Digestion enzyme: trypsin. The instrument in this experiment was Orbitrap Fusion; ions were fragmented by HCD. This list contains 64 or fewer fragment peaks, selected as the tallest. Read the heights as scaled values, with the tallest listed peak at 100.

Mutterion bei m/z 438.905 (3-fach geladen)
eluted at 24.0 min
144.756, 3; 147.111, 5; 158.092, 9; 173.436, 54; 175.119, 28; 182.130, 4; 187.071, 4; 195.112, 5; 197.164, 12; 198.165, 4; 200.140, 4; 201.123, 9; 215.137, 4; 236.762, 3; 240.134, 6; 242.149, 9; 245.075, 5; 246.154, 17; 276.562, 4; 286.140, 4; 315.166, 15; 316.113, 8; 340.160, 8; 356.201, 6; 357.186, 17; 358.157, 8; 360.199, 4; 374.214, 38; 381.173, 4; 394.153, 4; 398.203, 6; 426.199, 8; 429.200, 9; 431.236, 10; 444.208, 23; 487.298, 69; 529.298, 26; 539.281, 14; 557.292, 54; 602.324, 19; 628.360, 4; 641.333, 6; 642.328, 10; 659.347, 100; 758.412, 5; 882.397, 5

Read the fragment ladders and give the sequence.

Precursor m/z 438.905, charge 3+, neutral mass 1313.693 Da.

Starting from water plus a proton (19.018), the y series reads from the C-terminus:
y1 175.119: +156.101 = R
y2 246.154: +71.035 = A
y3 374.214: +128.060 = Q
y4 487.298: +113.084 = L/I
y5 602.324: +115.026 = D
y6 659.347: +57.023 = G
y7 758.412: +99.065 = V
From: last y ion; to: whole peptide (MH+); difference: 556.29 = a gap of unknown composition

b series, read from the N-terminus, beginning at a proton (1.007):
b2 200.140: +199.133 = maybe A + K; order not shown
b3 315.166: +115.026 = D
b4 444.208: +129.042 = E
b5 557.292: +113.084 = L/I

Sequence with mass gaps: {199.133}DELVGDLQAR. Any L could be I.

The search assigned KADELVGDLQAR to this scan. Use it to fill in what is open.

199.133 Da is KA, whose residues add up to 199.132.
Its calculated mass is 1313.694 Da, and the precursor gives 1313.693.

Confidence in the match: confident
Identified fragments:
158.092 → y1-NH3
175.119 → y1
182.130 → b2-H2O
187.071 → AD internal
200.140 → b2
242.149 → LQ internal
245.075 → DE internal
246.154 → y2
286.140 → GDL internal
315.166 → b3
316.113 → ADE internal
356.201 → y3-H2O
357.186 → y3-NH3
374.214 → y3
426.199 → b4-H2O
429.200 → ADEL internal
444.208 → b4
487.298 → y4
529.298 → a5
539.281 → b5-H2O
557.292 → b5
602.324 → y5
641.333 → y6-H2O
659.347 → y6
758.412 → y7